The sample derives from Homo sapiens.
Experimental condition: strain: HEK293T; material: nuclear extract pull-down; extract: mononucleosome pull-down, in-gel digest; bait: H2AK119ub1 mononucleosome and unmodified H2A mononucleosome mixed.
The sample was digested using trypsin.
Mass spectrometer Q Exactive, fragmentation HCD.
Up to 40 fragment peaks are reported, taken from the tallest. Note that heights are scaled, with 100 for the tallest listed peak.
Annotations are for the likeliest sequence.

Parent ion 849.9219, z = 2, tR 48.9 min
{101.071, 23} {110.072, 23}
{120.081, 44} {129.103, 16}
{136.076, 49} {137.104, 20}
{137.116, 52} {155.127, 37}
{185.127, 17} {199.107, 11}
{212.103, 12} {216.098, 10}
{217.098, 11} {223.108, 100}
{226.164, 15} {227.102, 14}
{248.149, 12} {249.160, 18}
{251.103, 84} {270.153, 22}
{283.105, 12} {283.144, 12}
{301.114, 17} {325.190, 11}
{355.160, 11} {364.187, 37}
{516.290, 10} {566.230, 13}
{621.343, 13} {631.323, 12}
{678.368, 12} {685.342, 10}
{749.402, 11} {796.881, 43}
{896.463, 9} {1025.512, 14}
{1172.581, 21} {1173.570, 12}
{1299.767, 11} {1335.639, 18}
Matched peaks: y1+ +K(+8.01) (155.127); y2+ +D (270.153); y4+ +FV (516.290); y5+ +D (631.323); y7+ +EK(+8.01) (896.463); y8+ +E (1025.512); y9+ +F (1172.581); y10+ +Y (1335.639); b2+ +SY (251.103); b3+ +L (364.187); y1-H2O+ (137.116); a2+ (223.108); immonium F (120.081); immonium Y (136.076)
What it could be: {"SYLYFEEK(+8.01)DFVDK(+8.01)": "fairly high, 90%"}
Modifications: a heavy SILAC label on K8 and a heavy SILAC label on K13
Formula: C68[13C]12H111N11[15N]4O25
Monoisotopic mass: 1697.8160 Da
Bonds covered: 9 of 12
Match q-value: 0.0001
Source protein: Set1/Ash2 histone methyltransferase complex subunit ASH2 (ASH2L, Q9UBL3)
Position in protein: 516-528